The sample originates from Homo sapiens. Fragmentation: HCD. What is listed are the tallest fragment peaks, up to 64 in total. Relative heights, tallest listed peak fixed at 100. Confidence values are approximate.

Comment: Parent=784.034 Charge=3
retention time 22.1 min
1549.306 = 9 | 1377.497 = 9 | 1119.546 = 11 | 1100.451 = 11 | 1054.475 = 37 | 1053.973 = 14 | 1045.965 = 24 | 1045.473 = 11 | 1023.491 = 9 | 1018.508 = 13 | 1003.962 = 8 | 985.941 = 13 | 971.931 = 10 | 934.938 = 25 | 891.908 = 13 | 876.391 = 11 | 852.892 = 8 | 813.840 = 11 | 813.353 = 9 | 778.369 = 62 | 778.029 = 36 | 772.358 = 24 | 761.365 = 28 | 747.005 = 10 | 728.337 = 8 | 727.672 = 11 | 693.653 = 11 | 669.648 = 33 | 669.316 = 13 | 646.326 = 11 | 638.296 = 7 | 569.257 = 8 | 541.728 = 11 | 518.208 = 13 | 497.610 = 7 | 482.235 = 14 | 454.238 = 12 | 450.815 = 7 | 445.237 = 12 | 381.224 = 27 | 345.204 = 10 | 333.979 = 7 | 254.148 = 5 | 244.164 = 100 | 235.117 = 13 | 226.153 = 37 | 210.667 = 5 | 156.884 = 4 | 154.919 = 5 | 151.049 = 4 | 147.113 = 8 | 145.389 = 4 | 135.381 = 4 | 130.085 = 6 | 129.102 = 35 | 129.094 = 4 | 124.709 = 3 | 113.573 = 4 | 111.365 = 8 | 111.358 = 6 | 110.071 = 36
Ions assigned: 147.113 = y1 +K, 244.164 = y2 +P, 381.224 = y3 +H, 761.365 = y6 +DQH, 445.237 = y7^2 +K, 1018.508 = y8 +E, 1119.546 = y9 +T, 934.938 = y17^2, 482.235 = b5, 569.257 = b6 +S, 852.892 = b17^2, 1053.973 = b20^2 +QHH, 129.102 = y1-18, 130.085 = y1-17, 226.153 = y2-18, 1100.451 = b12-18, 1045.473 = b20-17^2, 454.238 = a5, 778.029 = precursor-18^3, 778.369 = precursor-17^3, 235.117 = int(HP), 518.208 = int(DQHH), 110.071 = immonium H, 1045.965 = b20-17^2 13C
Assignment: LGSSHSNSSSSSLTEKDQHHPK
Probability correct: 90%
Other possibilities: none
Modifications: none | Monoisotopic mass: 2349.0945 Da | Share of listed intensity explained: 61% | Bond coverage: 10 of 21 | From protein: Protein FAM76B (FAM76B, Q5HYJ3) | Observed mass: 2349.080 Da | Order taken from the database: L1-H5, N7-L13, Q18-H19